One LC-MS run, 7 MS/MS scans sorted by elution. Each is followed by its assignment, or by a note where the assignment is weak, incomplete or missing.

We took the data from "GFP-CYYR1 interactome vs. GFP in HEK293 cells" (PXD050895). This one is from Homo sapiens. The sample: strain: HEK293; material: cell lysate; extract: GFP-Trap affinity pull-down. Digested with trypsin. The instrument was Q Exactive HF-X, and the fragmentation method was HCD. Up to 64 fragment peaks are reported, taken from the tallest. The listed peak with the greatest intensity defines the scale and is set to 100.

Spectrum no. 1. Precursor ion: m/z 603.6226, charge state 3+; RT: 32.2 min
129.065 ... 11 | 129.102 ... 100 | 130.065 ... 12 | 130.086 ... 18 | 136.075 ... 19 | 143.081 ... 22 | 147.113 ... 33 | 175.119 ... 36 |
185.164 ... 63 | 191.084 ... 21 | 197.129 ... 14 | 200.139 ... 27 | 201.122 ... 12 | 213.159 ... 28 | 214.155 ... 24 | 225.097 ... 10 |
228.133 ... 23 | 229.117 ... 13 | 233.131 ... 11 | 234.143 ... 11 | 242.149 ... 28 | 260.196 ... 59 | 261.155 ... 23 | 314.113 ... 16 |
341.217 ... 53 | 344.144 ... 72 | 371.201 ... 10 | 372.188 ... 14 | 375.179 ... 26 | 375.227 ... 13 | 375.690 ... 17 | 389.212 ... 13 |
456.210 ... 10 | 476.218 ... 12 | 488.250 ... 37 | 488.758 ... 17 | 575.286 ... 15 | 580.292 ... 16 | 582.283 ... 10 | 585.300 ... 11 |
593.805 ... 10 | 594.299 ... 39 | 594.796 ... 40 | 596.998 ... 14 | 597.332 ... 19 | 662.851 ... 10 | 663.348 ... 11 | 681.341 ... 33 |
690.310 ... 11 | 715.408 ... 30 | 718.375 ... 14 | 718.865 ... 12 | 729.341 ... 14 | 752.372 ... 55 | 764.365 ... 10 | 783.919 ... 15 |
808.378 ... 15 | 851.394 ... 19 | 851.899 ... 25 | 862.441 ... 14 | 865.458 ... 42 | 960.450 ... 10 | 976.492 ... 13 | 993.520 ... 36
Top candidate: SMKEVDEQM(+15.99)LNVQNK
ID confidence: 90%
Lower-ranked matches: n/a
PTMs: oxidation on M9
Observed mass: 1807.846 Da
Order not shown by the fragments: S1-E4, E7-Q8, L10-V12
Annotation: 147.11 -> y1 +K, 261.16 -> y2 +N, 389.21 -> y3 +Q, 715.41 -> y6 +LNV, 862.44 -> y7 +M(+15.99), 476.22 -> b4, 575.29 -> b5 +V, 690.31 -> b6 +D, 129.10 -> y1-H2O, 130.09 -> y1-NH3, 371.20 -> y3-H2O, 372.19 -> y3-NH3, 585.30 -> y5-NH3, 191.08 -> a2

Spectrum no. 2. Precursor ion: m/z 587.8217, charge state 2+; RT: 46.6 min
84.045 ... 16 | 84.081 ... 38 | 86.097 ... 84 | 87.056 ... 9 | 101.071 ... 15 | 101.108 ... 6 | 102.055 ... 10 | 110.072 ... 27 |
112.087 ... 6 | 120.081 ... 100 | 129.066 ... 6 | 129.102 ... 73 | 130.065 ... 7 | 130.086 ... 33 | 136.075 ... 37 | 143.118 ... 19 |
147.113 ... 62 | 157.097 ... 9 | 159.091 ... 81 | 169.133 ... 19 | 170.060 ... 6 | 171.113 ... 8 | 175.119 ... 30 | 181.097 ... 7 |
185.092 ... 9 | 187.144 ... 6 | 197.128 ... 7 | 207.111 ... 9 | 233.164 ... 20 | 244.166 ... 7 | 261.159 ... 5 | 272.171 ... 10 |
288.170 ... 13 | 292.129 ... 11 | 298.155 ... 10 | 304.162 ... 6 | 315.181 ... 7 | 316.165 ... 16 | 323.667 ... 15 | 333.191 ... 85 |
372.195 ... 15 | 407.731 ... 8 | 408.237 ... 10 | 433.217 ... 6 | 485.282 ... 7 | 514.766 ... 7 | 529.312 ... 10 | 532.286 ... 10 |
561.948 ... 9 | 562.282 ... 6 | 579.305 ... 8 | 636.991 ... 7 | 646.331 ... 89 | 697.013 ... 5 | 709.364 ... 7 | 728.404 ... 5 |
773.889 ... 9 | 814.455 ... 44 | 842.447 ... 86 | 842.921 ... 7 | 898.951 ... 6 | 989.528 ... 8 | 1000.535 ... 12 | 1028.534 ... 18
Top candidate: RFEVNPVWK
ID confidence: 99%
Lower-ranked matches: n/a
PTMs: none
Observed mass: 1173.629 Da
Order not shown by the fragments: R1-E3
Annotation: 147.11 -> y1 +K, 333.19 -> y2 +W, 529.31 -> y4 +PV, 433.22 -> b3 +RFE, 532.29 -> b4 +V, 646.33 -> b5 +N, 323.67 -> b5++, 372.20 -> b6++ +P, 842.45 -> b7 +V, 1028.53 -> b8 +W, 514.77 -> b8++, 129.10 -> y1-H2O, 130.09 -> y1-NH3, 315.18 -> y2-H2O, 316.17 -> y2-NH3, 1000.54 -> y8-H2O, 814.46 -> a7, 579.31 -> precursor-NH3++, 169.13 -> internal PV-CO, 197.13 -> internal PV, 84.05 -> imm. E-H2O, 84.08 -> imm. K-NH3, 87.06 -> imm. N, 101.11 -> imm. K, 102.06 -> imm. E, 112.09 -> imm. R-NH3, 120.08 -> imm. F, 159.09 -> imm. W

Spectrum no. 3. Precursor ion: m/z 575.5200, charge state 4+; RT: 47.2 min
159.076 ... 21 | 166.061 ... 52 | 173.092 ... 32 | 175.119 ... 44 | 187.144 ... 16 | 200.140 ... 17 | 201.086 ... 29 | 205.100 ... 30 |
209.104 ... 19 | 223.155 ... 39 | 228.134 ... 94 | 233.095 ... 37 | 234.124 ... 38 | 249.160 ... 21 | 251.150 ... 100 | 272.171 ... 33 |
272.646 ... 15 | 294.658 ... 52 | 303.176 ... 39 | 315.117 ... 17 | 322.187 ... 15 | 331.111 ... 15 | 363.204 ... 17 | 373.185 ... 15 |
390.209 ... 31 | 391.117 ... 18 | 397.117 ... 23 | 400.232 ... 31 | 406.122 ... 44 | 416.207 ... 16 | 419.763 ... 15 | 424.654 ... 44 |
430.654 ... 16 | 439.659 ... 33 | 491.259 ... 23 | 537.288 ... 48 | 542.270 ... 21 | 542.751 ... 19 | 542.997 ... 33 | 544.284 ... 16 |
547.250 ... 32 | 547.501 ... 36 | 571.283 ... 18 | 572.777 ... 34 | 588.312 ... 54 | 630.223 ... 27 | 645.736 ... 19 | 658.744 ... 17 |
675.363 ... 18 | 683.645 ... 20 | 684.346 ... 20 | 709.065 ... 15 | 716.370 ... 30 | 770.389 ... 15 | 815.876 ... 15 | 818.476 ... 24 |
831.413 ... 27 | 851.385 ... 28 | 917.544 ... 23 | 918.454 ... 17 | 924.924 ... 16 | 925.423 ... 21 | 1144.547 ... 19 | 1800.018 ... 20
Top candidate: LHAEFAAERDW(+31.99)EQFHQPR
ID confidence: 80%
Lower-ranked matches: n/a
Observed mass: 2298.051 Da
Annotation: 175.12 -> y1 +R, 272.17 -> y2 +P, 400.23 -> y3 +Q, 537.29 -> y4 +H, 815.88 -> y12++, 851.39 -> y13++ +A, 924.92 -> y14++ +F, 683.65 -> y16+++ +AE, 547.25 -> y17++++ +H, 251.15 -> b2 +LH, 322.19 -> b3 +A, 223.16 -> a2, 547.50 -> y17++++ isotope, 925.42 -> y14++ isotope

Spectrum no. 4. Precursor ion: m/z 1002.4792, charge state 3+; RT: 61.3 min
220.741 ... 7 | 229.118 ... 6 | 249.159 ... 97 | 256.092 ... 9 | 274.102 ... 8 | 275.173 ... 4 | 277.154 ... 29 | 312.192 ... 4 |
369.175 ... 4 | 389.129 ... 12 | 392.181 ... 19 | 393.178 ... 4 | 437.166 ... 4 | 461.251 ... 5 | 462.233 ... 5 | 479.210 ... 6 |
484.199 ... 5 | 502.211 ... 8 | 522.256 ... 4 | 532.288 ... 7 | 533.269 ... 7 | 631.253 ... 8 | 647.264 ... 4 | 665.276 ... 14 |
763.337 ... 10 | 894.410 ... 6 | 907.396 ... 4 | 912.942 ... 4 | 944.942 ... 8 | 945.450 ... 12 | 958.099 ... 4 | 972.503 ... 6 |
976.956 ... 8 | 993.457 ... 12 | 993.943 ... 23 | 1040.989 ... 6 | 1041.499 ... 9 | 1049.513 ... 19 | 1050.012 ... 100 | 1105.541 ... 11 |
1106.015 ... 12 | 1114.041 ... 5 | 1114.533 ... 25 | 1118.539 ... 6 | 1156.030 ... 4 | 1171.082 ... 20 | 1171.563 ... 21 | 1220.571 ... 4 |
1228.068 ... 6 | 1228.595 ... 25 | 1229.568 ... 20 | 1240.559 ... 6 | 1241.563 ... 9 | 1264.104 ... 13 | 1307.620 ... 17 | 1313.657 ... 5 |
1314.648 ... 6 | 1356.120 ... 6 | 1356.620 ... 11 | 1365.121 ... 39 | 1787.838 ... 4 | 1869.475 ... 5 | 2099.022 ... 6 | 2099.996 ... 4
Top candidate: YIDSADLEPITSQEEPVRYHEAWQ(+0.98)K
ID confidence: 40%
Lower-ranked matches: YIDSADLEPITSQ(+0.98)EEPVRYHEAWQK (20%)
Observed mass: 3004.416 Da
Annotation, assuming the first: 462.23 -> y3 +WQ(+0.98)K, 533.27 -> y4 +A, 1118.54 -> y8, 1314.65 -> y10 +PV, 1787.84 -> y14, 894.41 -> y14++, 944.94 -> y15++ +T, 2099.02 -> y17 +PI, 1050.01 -> y17++, 1114.53 -> y18++ +E, 1171.08 -> y19++ +L, 1228.60 -> y20++ +D, 1264.10 -> y21++ +A, 1307.62 -> y22++ +S, 1365.12 -> y23++ +D, 277.15 -> b2 +YI, 392.18 -> b3 +D, 479.21 -> b4 +S, 665.28 -> b6 +AD, 907.40 -> b8 +LE, 1040.99 -> y17-H2O++, 1041.50 -> y17-NH3++, 1105.54 -> y18-H2O++, 1106.02 -> y18-NH3++, 1356.12 -> y23-H2O++, 647.26 -> b6-H2O, 1228.07 -> b21-H2O++, 1356.62 -> b23-H2O++, 249.16 -> a2, 229.12 -> internal ID, 256.09 -> internal DSA-H2O, 274.10 -> internal DSA, 312.19 -> internal PIT, 389.13 -> internal DSAD, 484.20 -> internal QEEP, 945.45 -> y15++ isotope

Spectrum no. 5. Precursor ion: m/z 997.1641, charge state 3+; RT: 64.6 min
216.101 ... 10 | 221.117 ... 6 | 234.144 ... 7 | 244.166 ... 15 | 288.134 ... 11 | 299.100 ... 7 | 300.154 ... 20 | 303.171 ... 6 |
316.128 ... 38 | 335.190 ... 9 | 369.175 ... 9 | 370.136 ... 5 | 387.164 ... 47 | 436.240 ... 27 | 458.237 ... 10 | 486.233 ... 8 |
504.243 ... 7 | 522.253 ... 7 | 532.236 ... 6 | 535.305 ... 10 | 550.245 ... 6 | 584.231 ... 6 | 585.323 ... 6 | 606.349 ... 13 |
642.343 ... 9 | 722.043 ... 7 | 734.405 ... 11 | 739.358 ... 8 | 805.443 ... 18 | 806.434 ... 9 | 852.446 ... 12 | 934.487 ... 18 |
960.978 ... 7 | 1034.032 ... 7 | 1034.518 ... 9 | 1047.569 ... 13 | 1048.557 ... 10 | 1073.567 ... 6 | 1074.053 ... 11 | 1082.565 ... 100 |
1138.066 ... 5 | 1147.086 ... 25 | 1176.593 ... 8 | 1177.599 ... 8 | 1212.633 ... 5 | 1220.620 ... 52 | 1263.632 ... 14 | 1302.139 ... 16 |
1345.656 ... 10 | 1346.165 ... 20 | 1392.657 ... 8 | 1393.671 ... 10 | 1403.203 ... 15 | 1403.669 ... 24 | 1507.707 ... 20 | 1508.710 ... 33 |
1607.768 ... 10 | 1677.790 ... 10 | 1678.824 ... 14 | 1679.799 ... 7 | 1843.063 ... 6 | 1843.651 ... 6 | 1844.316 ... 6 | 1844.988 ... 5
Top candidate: ALN(+0.98)SYFEPPVEESALERRPETISEPK
ID confidence: 85%
Lower-ranked matches: n/a
PTMs: deamidation on N3
Observed mass: 2988.470 Da
Order not shown by the fragments: A1-L2, P9-E24, P25-K26
Annotation: 244.17 -> y2 +PK, 1034.03 -> y18++, 1082.57 -> y19++ +P, 1147.09 -> y20++ +E, 1220.62 -> y21++ +F, 1302.14 -> y22++ +Y, 1345.66 -> y23++ +S, 1403.20 -> y24++ +N(+0.98), 300.15 -> b3 +ALN(+0.98), 550.25 -> b5 +SY, 1073.57 -> y19-H2O++, 1074.05 -> y19-NH3++, 1138.07 -> y20-H2O++, 369.18 -> b4-H2O, 532.24 -> b5-H2O, 522.25 -> a5, 1346.17 -> y23++ isotope

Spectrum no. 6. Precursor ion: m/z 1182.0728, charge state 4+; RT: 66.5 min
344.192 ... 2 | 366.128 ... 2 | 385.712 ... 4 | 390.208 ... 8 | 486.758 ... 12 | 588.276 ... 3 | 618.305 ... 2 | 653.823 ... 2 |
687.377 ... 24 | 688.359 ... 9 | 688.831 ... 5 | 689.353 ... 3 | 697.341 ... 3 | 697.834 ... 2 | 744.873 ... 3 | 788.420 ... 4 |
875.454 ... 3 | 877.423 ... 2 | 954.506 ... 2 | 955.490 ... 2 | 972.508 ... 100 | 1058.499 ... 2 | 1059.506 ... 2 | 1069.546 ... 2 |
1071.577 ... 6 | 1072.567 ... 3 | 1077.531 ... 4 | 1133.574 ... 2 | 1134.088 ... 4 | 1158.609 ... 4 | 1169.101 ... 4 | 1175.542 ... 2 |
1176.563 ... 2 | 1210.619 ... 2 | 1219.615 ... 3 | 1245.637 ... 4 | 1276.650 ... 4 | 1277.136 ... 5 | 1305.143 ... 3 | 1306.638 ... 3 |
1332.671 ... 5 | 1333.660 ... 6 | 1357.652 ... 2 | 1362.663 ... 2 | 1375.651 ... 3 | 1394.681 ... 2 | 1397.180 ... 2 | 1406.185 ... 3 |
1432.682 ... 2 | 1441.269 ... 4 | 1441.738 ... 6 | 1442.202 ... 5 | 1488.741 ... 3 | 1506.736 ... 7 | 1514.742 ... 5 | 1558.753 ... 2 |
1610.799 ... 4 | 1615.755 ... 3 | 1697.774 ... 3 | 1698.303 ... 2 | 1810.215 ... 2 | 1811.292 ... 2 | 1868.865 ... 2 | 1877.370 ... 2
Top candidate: no peptide assigned
Observed mass: 4724.262 Da

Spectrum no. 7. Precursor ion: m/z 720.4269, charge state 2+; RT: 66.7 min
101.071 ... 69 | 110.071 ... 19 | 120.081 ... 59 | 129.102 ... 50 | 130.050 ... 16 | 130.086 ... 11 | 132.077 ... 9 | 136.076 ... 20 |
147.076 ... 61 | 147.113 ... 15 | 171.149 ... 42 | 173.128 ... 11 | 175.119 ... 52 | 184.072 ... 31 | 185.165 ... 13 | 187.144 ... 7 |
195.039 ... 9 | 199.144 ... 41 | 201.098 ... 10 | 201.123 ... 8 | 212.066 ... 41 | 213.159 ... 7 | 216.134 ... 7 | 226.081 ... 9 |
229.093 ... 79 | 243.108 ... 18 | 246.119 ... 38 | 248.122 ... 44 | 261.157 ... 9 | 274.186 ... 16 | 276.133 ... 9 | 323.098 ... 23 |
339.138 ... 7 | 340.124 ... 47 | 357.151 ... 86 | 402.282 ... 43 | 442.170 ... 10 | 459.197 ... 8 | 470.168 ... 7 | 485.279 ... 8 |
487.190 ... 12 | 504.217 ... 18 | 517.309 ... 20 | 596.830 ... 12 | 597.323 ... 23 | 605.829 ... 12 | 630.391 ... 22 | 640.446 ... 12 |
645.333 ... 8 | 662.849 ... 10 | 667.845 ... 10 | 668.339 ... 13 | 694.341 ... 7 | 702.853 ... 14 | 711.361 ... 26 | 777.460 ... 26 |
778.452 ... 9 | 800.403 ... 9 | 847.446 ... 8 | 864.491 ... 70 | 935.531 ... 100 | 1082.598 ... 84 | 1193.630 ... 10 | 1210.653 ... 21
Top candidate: VVLSKLPIGDVATQ
ID confidence: 50%
Lower-ranked matches: n/a
Observed mass: 1438.839 Da
Annotation: 147.08 -> y1 +Q, 248.12 -> y2 +T, 800.40 -> y8, 199.14 -> b2 +VV, 640.45 -> b6, 130.05 -> y1-NH3, 171.15 -> a2, 101.07 -> imm. Q